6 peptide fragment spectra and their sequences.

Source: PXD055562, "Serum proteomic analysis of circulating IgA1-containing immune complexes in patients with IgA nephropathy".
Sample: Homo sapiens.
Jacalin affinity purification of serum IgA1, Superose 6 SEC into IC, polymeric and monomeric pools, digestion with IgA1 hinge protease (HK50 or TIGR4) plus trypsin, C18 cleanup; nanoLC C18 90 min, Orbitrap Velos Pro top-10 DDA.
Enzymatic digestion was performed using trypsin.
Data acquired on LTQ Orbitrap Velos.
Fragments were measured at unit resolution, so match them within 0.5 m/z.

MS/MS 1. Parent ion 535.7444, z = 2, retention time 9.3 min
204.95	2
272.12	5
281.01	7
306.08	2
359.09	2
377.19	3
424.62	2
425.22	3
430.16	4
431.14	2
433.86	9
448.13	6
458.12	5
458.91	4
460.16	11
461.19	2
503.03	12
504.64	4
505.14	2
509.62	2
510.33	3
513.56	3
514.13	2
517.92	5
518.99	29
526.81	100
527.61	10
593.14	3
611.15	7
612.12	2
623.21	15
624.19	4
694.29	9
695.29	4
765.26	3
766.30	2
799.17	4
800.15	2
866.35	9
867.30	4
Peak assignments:
b3: 306.08
b4-H2O: 359.09
b4: 377.19
b5-H2O: 430.16
y8++: 433.86
b5: 448.13
y4: 460.16
y4 iso1: 461.19
precursor-H2O++: 526.81
b6-H2O: 593.14
b6: 611.15
b6 iso1: 612.12
y5: 623.21
y5 iso1: 624.19
y6: 694.29
y6 iso1: 695.29
y7: 765.26
y8: 866.35
y8 iso1: 867.30
Shortlist:
#1 TCTAAYPESK (99%)
Elemental formula: C45H71N11O17S
Bond coverage: 5 of 9

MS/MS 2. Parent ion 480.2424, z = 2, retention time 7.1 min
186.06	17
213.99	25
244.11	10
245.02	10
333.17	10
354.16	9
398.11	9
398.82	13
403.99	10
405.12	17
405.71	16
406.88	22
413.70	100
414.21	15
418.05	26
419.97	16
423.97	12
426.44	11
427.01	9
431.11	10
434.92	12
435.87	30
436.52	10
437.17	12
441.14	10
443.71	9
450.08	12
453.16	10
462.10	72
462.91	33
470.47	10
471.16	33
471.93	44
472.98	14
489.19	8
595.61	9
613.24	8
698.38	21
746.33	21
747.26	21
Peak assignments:
a2: 186.06
b2: 213.99
y2-H2O: 244.11
y2-NH3: 245.02
b7++: 413.70
b4-H2O: 453.16
y4: 489.19
b6: 698.38
y6: 746.33
Shortlist:
#1 NVKENIQD (95%)
Elemental formula: C39H66N12O16
Bond coverage: 4 of 7

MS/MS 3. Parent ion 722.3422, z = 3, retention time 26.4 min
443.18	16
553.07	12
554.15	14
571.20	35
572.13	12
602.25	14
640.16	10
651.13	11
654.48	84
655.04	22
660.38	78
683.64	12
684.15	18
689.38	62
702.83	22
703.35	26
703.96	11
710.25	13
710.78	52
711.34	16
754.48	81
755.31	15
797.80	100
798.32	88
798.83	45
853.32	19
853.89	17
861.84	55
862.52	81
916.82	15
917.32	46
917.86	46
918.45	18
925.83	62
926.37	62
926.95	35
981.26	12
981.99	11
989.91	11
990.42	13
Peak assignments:
b4: 443.18
b5: 571.20
b5 iso1: 572.13
y5: 602.25
y12++: 654.48
b13-H2O++ or y18+++: 660.38
y19+++: 689.38
y13++: 703.35
y14++: 754.48
y15++: 797.80
y16++: 861.84
y17++: 925.83
y18++: 990.42
Shortlist:
#1 VSQQQSCPTCSTSLLNGHFK (90%)
Elemental formula: C90H145N27O31S2
Bond coverage: 9 of 19

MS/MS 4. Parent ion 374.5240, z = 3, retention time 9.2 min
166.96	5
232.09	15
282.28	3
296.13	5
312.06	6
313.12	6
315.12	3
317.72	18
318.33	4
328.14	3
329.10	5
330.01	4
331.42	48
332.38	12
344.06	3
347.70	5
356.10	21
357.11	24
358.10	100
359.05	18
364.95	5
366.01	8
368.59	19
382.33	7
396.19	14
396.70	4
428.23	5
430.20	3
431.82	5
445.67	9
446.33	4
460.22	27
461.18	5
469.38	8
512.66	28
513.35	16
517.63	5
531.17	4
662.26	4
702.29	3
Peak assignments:
b2-H2O: 166.96
y2: 232.09
y3 or b6++: 331.42
y6++: 347.70
precursor-H2O+++: 368.59
b7++ or y7-H2O++: 396.19
b4: 428.23
b8++: 445.67
y4: 460.22
y4 iso1: 461.18
y8++: 469.38
y9++: 512.66
y5: 531.17
b6: 662.26
Shortlist:
#1 PSKDYAEVGR (99%)
Elemental formula: C48H76N14O17
Bond coverage: 6 of 9

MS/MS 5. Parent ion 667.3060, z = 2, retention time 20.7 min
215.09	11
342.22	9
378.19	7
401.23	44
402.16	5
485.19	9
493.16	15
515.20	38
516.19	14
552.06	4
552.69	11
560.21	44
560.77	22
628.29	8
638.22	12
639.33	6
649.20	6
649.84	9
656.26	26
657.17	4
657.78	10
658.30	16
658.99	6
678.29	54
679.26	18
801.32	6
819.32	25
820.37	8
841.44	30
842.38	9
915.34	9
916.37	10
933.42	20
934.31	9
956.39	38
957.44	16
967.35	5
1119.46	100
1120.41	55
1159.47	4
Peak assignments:
b2: 215.09
b3: 378.19
y3: 401.23
y3 iso1: 402.16
b4: 493.16
y4: 515.20
y4 iso1: 516.19
y8++: 560.21
a5: 628.29
b5-H2O: 638.22
b5-H2O iso1: 639.33
b5: 656.26
b5 iso1: 657.17
precursor-H2O++: 658.30
y5: 678.29
y5 iso1: 679.26
b6-H2O: 801.32
b6: 819.32
b6 iso1: 820.37
y6: 841.44
y6 iso1: 842.38
b7-H2O: 915.34
b7-NH3: 916.37
b7: 933.42
b7 iso1: 934.31
y7: 956.39
y7 iso1: 957.44
y8: 1119.46
y8 iso1: 1120.41
b9: 1159.47
Shortlist:
#1 TLYDYYNPER (99%)
Elemental formula: C61H84N14O20
Bond coverage: 7 of 9

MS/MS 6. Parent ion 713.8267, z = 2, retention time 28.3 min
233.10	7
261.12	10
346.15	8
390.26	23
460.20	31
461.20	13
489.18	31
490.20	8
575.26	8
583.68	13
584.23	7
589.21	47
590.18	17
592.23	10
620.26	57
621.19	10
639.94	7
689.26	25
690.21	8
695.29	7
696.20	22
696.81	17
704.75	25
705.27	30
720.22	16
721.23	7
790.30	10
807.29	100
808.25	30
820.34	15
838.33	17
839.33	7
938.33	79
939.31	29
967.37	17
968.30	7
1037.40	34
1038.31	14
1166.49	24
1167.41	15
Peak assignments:
a2: 233.10
b2: 261.12
y3: 346.15
b3: 390.26
y4: 460.20
b4: 489.18
b4 iso1: 490.20
y10++: 583.68
y5: 589.21
y5 iso1: 590.18
a5: 592.23
b5: 620.26
b5 iso1: 621.19
b6-H2O: 689.26
b6-H2O iso1: 690.21
precursor-H2O++: 704.75
y6: 720.22
y6 iso1: 721.23
y7-NH3: 790.30
y7: 807.29
y7 iso1: 808.25
b7-H2O: 820.34
b7: 838.33
b7 iso1: 839.33
y8: 938.33
y8 iso1: 939.31
b8: 967.37
b8 iso1: 968.30
y9: 1037.40
y9 iso1: 1038.31
y10: 1166.49
y10 iso1: 1167.41
Shortlist:
#1 FLEVMSMENNGR (99%)
Elemental formula: C59H95N17O20S2
Bond coverage: 8 of 11